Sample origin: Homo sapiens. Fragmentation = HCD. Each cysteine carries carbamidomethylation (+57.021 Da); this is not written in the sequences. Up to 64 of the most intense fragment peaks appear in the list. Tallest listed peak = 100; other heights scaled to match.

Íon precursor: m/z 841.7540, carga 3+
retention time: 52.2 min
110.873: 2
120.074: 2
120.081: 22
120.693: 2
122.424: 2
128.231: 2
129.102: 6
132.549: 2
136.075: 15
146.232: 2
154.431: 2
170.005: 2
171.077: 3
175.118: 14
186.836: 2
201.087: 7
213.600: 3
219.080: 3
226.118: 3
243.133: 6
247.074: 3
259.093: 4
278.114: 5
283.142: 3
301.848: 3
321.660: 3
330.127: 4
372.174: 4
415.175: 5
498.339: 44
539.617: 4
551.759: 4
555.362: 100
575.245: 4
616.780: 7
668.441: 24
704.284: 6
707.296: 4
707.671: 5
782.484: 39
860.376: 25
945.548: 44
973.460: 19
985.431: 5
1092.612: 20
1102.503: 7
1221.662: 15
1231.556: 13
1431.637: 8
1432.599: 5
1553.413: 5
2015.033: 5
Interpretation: KDMAEEGVLEEAEFYNIGPLIR - 99%
Modifications: none
Molecular formula: C112H175N27O37S
Theoretical neutral mass: 2522.2363 Da
Error: +1.5 ppm
Bonds covered: 14 of 21
Source protein: BTB/POZ domain-containing protein KCTD17 (KCTD17, Q8N5Z5)
Protein positions: 94-115
Protein's organism: Homo sapiens
Observed mass: 2522.240 Da
Residues the ladder does not order: K1-E5, G7-V8, P19-I21
Fragment annotation:
175.118  y1
498.339  y4
555.362  y5
668.441  y6
782.484  y7
945.548  y8
1092.612  y9
1221.662  y10
575.245  b5
704.284  b6
860.376  b8
973.460  b9
1102.503  b10
551.759  b10 2+
1231.556  b11
1431.637  b13
226.118  b2-H2O
201.087  internal AE
219.080  internal DM-CO
243.133  internal LE
247.074  internal DM
259.093  internal EE
278.114  internal YN
330.127  internal AEE
372.174  internal LEE
120.081  immonium F
136.075  immonium Y